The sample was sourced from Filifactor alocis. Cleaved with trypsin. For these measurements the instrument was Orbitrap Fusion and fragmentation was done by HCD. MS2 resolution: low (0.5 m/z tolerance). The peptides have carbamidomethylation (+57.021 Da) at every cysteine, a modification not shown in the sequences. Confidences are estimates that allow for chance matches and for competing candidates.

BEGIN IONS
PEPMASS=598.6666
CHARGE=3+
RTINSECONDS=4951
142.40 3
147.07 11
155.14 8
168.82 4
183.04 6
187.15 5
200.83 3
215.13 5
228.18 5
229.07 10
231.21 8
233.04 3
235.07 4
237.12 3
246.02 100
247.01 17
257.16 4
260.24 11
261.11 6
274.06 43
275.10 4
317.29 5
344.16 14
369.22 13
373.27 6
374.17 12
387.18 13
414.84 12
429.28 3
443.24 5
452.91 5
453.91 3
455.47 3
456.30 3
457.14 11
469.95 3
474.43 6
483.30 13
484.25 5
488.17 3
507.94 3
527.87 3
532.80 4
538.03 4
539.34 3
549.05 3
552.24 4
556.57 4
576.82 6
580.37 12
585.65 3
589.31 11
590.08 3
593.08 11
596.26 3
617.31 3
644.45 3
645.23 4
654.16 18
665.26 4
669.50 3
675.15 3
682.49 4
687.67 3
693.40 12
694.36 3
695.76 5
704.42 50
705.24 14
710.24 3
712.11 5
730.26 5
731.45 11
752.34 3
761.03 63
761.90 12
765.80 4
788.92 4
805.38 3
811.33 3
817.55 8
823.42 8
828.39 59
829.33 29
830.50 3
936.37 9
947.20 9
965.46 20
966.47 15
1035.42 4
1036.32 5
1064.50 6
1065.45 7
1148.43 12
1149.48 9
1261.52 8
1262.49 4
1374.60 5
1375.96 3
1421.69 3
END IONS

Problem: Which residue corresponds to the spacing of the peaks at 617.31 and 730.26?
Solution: The step is 112.95; leucine or isoleucine (L/I) has residue mass 113.08 and matches it.

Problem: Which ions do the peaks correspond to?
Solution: 147.07 [y1] | 187.15 [y3^2+] | 246.02 [a2] | 260.24 [y2] | 274.06 [b2] | 369.22 [b3-18] | 373.27 [y3] | 387.18 [b3] | 414.84 [y8^2+] | 483.30 [y9^2+] | 580.37 [y11-18^2+] | 589.31 [y11^2+] | 617.31 [b5] | 644.45 [y6] | 654.16 [y12^2+ or b12^2+] | 704.42 [y13^2+] | 730.26 [b6] | 731.45 [y7] | 761.03 [y14^2+] | 817.55 [y15^2+] | 828.39 [y8] | 965.46 [y9] | 1064.50 [y10] | 1421.69 [b13]

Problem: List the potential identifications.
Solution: CLITELVHPSGVDILK (secure)